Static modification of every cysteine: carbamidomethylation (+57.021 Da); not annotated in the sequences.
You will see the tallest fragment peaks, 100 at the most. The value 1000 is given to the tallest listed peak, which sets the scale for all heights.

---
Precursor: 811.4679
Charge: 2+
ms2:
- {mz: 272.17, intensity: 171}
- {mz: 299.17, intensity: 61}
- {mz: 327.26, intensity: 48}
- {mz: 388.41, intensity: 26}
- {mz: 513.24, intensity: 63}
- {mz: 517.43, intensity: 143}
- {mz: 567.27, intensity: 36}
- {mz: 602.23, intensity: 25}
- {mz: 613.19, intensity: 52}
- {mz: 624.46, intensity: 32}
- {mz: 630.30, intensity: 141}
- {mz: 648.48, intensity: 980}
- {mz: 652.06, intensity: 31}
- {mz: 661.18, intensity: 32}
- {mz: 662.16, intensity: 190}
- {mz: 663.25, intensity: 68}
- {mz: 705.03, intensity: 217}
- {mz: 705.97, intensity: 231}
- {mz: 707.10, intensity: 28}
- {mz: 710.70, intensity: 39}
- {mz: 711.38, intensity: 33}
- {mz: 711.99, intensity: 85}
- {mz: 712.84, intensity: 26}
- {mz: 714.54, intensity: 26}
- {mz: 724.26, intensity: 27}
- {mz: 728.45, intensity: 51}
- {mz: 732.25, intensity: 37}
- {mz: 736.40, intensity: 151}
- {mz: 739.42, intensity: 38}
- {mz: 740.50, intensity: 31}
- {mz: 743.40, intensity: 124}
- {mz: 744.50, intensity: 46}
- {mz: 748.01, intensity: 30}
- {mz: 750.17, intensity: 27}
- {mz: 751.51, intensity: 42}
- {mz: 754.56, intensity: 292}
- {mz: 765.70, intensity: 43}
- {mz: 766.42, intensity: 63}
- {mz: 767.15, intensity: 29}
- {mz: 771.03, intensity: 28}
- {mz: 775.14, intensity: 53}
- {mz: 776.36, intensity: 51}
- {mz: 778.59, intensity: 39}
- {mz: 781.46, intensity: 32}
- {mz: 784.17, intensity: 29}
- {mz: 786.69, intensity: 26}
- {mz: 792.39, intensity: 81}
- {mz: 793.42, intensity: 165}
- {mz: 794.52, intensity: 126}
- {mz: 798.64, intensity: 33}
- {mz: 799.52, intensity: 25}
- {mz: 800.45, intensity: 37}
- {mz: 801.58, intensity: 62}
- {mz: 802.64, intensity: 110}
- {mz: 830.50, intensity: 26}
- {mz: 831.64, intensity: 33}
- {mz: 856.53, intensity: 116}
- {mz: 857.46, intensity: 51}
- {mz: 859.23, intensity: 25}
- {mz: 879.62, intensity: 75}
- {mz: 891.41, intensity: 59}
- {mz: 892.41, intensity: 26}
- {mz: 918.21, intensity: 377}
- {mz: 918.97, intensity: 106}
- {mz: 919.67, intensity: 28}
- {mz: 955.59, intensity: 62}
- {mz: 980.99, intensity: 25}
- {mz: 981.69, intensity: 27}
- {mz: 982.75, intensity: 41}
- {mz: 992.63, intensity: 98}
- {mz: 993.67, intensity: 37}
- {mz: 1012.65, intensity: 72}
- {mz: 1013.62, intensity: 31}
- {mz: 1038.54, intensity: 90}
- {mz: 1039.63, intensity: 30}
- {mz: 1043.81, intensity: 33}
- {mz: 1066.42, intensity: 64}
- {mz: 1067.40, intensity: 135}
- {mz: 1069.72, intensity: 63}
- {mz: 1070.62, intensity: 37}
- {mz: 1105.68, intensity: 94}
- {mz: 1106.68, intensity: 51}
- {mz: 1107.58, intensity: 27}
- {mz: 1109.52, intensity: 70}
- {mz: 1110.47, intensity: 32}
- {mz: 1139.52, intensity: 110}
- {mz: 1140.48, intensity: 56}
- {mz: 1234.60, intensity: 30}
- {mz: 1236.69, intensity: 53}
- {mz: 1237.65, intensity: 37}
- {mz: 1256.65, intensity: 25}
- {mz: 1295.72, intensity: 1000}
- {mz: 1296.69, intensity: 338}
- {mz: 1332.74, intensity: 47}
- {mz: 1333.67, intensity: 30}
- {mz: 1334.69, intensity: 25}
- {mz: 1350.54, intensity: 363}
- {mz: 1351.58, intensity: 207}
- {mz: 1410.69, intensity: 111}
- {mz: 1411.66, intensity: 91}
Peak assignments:
517.43 → y4
630.30 → y5 +L
743.40 → y6 +L
856.53 → y7 +L
955.59 → y8 +V
1012.65 → y9 +G
1069.72 → y10 +G
1295.72 → y12 +PE
648.48 → y12++
705.03 → y13++ +L
327.26 → b4
766.42 → b9
879.62 → b10 +L
992.63 → b11 +L
1105.68 → b12 +L
299.17 → a4
802.64 → parent-H2O++
744.50 → y6 13C
857.46 → y7 13C
993.67 → b11 13C
1013.62 → y9 13C
1070.62 → y10 13C
1106.68 → b12 13C
1296.69 → y12 13C
Plausible peptides: {"AAALPEGGVLLLENVR": "almost certain, 99%"}
Modified residues: none | Monoisotopic mass: 1620.9199 Da | Precursor error: +0.8 ppm | Explained intensity: 44% | Backbone bonds with an ion: 9 of 15 | Protein: Phosphoglycerate kinase (KP509_10G038000, A0A8T2U0V9) | Neutral mass: 1620.921 Da | Stretches of unproven order: P5-E6, E13-R16

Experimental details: The analysed material came from Ceratopteris richardii. Conditions of this sample: run type: fraction series; material: frond extract; extract: native extract, size exclusion chromatography. Proteolytic enzyme: trypsin. Note that the instrument was Orbitrap Fusion. Fragment m/z values are accurate only to about 0.5.